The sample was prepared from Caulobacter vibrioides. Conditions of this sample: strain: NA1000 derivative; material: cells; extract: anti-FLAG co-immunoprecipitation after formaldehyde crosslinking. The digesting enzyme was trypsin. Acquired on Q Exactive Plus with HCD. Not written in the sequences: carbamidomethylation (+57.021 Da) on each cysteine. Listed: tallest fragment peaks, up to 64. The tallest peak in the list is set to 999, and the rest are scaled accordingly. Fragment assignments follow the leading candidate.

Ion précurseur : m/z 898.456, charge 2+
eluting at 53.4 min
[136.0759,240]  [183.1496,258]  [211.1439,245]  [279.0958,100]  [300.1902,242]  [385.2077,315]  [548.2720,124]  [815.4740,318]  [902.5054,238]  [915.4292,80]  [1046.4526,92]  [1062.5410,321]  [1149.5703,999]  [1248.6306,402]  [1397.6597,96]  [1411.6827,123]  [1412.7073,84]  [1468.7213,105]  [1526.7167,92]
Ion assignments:
- y3+, 300.19
- y7+, 815.47
- y8+, 902.51
- y9+, 1062.54
- y10+, 1149.57
- y11+, 1248.63
- y12+, 1411.68
- y13+, 1526.72
- b4+, 385.21
- b5+, 548.27
- b12+, 1397.66
- int PI-CO, 183.15
- int PI, 211.14
- int DY, 279.10
- immonium Y, 136.08
Sequence: VGLDYVSCSPYRVPIA (confidence 99%)
Mods: only the fixed ones
Chemical formula: C81H126N20O24S
Explained intensity: 92%
Bond coverage: 9 of 15
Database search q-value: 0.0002
Protein's organism: Caulobacter vibrioides
Precursor neutral mass: 1794.897 Da
Cleavage: one end was not made by the enzyme
Order not fixed by the main ion series: V1-L3, P10-R12, P14-A16